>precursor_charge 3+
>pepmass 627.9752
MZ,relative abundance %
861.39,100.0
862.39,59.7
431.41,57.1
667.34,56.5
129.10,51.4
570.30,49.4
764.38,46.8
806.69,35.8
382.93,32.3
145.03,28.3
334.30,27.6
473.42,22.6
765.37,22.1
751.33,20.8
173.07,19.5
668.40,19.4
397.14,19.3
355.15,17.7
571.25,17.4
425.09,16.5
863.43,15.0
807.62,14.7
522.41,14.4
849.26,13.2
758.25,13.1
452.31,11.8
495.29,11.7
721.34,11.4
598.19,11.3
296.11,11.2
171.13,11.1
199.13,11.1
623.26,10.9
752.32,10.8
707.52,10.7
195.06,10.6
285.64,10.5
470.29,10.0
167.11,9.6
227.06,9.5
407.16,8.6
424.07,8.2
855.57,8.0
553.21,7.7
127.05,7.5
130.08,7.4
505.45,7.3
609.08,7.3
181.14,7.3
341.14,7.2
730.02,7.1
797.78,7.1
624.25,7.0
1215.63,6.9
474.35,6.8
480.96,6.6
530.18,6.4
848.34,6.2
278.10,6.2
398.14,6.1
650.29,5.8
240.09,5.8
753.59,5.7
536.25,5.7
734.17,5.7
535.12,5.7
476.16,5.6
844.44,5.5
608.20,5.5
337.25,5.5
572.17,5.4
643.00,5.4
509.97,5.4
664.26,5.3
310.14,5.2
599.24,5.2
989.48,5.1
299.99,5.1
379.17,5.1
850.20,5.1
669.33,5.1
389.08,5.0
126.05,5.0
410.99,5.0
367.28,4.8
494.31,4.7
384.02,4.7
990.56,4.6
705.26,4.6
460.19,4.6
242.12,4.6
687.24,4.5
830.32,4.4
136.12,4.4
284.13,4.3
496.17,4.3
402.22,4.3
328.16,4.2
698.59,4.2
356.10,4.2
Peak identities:
402.22 y3
473.42 y4
570.30 y5
667.34 y6
764.38 y7
861.39 y8
431.41 y8++
989.48 y9
495.29 y9++
855.57 y15++
173.07 b2
705.26 b13++
643.00 y12-H3PO4++
707.52 y13-H3PO4++
145.03 a2
242.12 a3
334.30 y6++ or b6++
382.93 y7++ or b7++
806.69 y14++ or y15-H3PO4++
474.35 y4 iso1
571.25 y5 iso1
668.40 y6 iso1
765.37 y7 iso1
862.39 y8 iso1
Assignment: ATPTES(+79.97)PEKPPPPAVQR
Match probability: 95%
Formula: C79H129N22O29P; Monoisotopic mass: 1880.9033 Da; Source protein: Uncharacterized protein C1orf198 homolog (Q8C3W1); Position in protein: 273-289; Residues the ladder does not order: A1-T2, P3-E8, V15-R17

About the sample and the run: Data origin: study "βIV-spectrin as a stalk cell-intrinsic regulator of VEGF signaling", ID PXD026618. Species of origin: Mus musculus. Recorded for this sample: material: endothelial cells; extract: phosphopeptide enrichment, TiO2. What were the spectra measured on? Orbitrap Fusion Lumos. Expect fragment mass errors of up to 0.5 m/z.